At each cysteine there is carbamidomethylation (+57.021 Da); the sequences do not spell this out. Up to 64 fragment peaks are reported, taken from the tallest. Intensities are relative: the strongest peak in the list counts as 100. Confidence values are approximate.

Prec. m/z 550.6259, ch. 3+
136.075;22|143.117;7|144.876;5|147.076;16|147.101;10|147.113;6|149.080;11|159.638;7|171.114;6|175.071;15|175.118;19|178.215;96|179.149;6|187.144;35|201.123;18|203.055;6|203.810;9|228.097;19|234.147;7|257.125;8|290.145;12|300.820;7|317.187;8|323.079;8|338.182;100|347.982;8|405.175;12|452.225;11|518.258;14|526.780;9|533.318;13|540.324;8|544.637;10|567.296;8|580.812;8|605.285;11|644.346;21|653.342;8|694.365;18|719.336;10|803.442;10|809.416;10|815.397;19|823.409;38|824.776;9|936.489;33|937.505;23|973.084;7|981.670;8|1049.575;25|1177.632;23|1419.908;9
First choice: SSAVQQLLEK(+114.04)NYR (almost certain)
Chemical formula: C70H116N22O24; Calculated monoisotopic mass: 1648.8533 Da; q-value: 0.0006; Protein: Dimethyladenosine transferase (DIMT1, Q9UNQ2); Organism: Homo sapiens; Order taken from the database: A3-V4
Fragment matches:
- 136.075: imm(Y)
- 143.117: AV-CO internal
- 147.076: a2+
- 171.114: AV internal
- 175.071: b2+
- 175.118: y1+
- 228.097: b3-H2O+
- 257.125: QQ internal
- 338.182: y2+
- 452.225: y3+
- 580.812: y8-NH3++
- 644.346: y9-H2O++
- 653.342: y9++
- 694.365: y4+
- 823.409: y5+
- 936.489: y6+
- 1049.575: y7+
- 1177.632: y8+

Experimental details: Species of origin: Homo sapiens. Experimental condition: strain: HEK293T; material: cells; extract: K-ε-GG ubiquitin remnant peptide enrichment. Protein digestion was performed with trypsin. Note that the data were acquired on Orbitrap Fusion Lumos with HCD fragmentation.